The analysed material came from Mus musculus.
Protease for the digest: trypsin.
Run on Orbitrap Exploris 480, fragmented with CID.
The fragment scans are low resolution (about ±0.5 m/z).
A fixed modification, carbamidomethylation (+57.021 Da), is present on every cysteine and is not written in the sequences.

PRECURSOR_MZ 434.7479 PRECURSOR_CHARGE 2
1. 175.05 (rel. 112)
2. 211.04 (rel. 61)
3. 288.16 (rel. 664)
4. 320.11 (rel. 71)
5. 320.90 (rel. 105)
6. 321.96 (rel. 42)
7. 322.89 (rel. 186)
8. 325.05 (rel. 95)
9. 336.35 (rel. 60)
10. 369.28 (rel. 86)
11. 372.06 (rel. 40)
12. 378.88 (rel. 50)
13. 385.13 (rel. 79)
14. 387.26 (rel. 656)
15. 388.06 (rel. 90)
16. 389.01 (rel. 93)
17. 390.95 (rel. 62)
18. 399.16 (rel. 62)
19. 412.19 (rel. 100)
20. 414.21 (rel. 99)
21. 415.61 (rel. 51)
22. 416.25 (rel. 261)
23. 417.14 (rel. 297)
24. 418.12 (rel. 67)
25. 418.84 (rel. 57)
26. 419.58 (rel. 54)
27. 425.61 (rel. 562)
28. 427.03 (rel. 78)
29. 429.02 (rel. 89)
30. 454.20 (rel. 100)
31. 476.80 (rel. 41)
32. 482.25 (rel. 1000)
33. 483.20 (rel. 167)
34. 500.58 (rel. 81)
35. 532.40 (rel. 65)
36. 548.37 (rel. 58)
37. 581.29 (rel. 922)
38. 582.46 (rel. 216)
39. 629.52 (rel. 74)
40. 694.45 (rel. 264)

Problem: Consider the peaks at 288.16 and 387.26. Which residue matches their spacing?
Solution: Gap of 99.10 observed, consistent with residue mass 99.07 for valine (V).

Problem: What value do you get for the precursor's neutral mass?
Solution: 867.481 Da = 2 × (m/z − 1.00728).

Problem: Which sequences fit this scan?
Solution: [-17.0265]-QQEIVLR
Match probability: 99%

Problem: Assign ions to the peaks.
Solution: 175.05 (y1), 288.16 (y2), 369.28 (b3 or y3-H2O), 387.26 (y3), 388.06 (y3 M+1), 425.61 (prec-H2O++), 454.20 (a4), 482.25 (b4), 483.20 (b4 M+1), 500.58 (y4), 581.29 (b5), 582.46 (b5 M+1), 629.52 (y5), 694.45 (b6)

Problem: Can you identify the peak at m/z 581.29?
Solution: The ion b5 gives the peak at m/z 581.29; it corresponds to the first 5 residues (QQEIV), charge 1+.

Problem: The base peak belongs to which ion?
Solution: m/z 482.25 corresponds to b4, i.e. the first 4 residues (QQEI), charge 1+.

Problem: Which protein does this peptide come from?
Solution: Kinesin-like protein KIF21B (Kif21b, Q9QXL1), residues 808 to 814.

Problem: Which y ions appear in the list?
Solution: y1, y2, y3, y4 and y5.